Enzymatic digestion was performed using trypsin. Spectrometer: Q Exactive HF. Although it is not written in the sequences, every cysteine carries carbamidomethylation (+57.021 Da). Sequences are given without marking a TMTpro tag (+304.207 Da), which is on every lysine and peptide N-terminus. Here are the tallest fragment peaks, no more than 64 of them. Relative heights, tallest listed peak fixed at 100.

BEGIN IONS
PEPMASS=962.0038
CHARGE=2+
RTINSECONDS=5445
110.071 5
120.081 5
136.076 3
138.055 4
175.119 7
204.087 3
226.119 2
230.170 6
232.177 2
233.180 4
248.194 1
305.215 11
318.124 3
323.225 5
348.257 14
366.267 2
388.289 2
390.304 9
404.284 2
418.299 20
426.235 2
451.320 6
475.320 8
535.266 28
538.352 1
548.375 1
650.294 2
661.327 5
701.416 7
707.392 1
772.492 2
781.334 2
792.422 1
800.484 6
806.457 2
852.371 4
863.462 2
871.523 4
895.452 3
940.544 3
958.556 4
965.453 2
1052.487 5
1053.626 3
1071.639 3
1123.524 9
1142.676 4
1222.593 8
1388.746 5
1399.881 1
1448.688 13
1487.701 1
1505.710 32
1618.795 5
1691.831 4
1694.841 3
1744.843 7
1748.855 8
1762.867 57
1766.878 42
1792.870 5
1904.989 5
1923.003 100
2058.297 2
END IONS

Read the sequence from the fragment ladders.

The neutral mass is 1921.993 Da for the 2+ precursor at m/z 962.0038.

y ladder from the C-terminus, baseline water + proton = 19.018:
y1 175.119: +156.101 = R
y ion 535.266: +360.147 = a gap, left open
y ion 650.294: +115.028 = D
y ion 781.334: +131.040 = M
y ion 852.371: +71.037 = A
y ion 965.453: +113.082 = L/I
y ion 1052.487: +87.034 = S
y ion 1123.524: +71.037 = A
y ion 1222.593: +99.069 = V
y ion 1448.688: +226.095 = maybe E + P; order not shown
y ion 1505.710: +57.022 = G
Step from the final y ion to the whole peptide (MH+): 417.29 = L/I with the terminal +304.21

b series read N-terminus first; origin at a proton (1.007):
b1 418.299: +417.292 = L/I with the terminal +304.21
b2 475.320: +57.021 = G
b4 701.416: +226.096 = maybe E + P; order not shown
b5 800.484: +99.068 = V
b6 871.523: +71.039 = A
b7 958.556: +87.033 = S
b8 1071.639: +113.083 = L/I
b9 1142.676: +71.037 = A
b11 1388.746: +246.070 = maybe D + M; order not shown

So far the sequence reads LG[226.096]VASLAMD[360.147]R, with masses in place of the unread parts. L = Leu or Ile.

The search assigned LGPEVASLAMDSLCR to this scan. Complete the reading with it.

PE weighs 226.095, for the gap of 226.096.
SLC[Carbamidomethyl] weighs 360.147, for the gap of 360.147.
The whole peptide comes to 1921.993 Da, against 1921.993 measured.

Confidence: 99%
Ion assignments: {"y1": 175.119, "intact tag": 305.215, "y2-NH3": 318.124, "a1": 390.304, "b1": 418.299, "b2": 475.320, "y4": 535.266, "y5": 650.294, "b4": 701.416, "a5": 772.492, "y6": 781.334, "b5": 800.484, "y7": 852.371, "b6": 871.523, "b7-H2O": 940.544, "b7": 958.556, "y8": 965.453, "y9": 1052.487, "b8-H2O": 1053.626, "b8": 1071.639, "y10": 1123.524, "b9": 1142.676, "y11": 1222.593, "b11": 1388.746, "y13": 1448.688, "y14-H2O": 1487.701, "y14": 1505.710, "prec": 1923.003}